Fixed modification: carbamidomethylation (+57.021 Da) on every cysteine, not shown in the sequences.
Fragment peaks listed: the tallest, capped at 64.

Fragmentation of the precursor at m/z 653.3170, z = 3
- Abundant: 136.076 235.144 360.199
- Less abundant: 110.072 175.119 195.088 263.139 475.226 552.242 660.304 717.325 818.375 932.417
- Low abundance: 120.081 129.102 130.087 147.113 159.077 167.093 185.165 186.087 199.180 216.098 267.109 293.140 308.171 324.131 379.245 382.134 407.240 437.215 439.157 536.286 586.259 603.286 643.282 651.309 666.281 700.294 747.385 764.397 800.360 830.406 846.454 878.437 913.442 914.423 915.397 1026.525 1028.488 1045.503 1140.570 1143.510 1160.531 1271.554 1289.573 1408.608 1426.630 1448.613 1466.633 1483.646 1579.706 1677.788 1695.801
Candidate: YVVLGHEDLNTGGQDGQR (confident)
Calculated mass: 1956.9290 Da | Error: +0.1 ppm | Observed mass: 1956.929 Da | Order not fixed by the main ion series: Y1-V2, V3-L4, G16-Q17
Fragment ions: 110.07 is immonium H | 136.08 is immonium Y | 159.08 is TG internal | 167.09 is GH-CO internal | 175.12 is y(1) | 186.09 is GQ internal | 195.09 is GH internal | 216.10 is NT internal | 235.14 is a(2) | 263.14 is b(2) | 267.11 is HE internal | 293.14 is y(5)-H2O^2 | 308.17 is LGH internal | 324.13 is GHE internal | 360.20 is y(3) | 382.13 is HED internal | 407.24 is VLGH internal | 437.22 is LGHE internal | 439.16 is GHED internal | 475.23 is y(4) | 586.26 is y(5)-NH3 | 603.29 is y(5) | 643.28 is y(6)-NH3 | 660.30 is y(6) | 700.29 is y(7)-NH3 | 717.33 is y(7) | 800.36 is y(8)-H2O | 818.38 is y(8) | 913.44 is b(8) | 915.40 is y(9)-NH3 | 932.42 is y(9) | 1026.53 is b(9) | 1045.50 is y(10) | 1140.57 is b(10) | 1143.51 is y(11)-NH3 | 1160.53 is y(11) | 1271.55 is y(12)-H2O | 1289.57 is y(12) | 1408.61 is y(13)-H2O | 1426.63 is y(13) | 1466.63 is y(14)-NH3 | 1483.65 is y(14) | 1579.71 is y(15)-NH3 | 1677.79 is y(16)-H2O | 1695.80 is y(16)

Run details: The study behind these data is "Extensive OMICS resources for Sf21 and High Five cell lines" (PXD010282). Species in the dataset: Spodoptera frugiperda and Trichoplusia ni. Sample details: strain: Sf21; material: cells; extract: tryptic peptides, high pH reversed-phase prefractionated; method: MaxQuant Andromeda peak list, HCD FTMS. The protease here was trypsin. These are deconvoluted peaks, so an ion of higher charge, the precursor included, can appear at its 1+ m/z.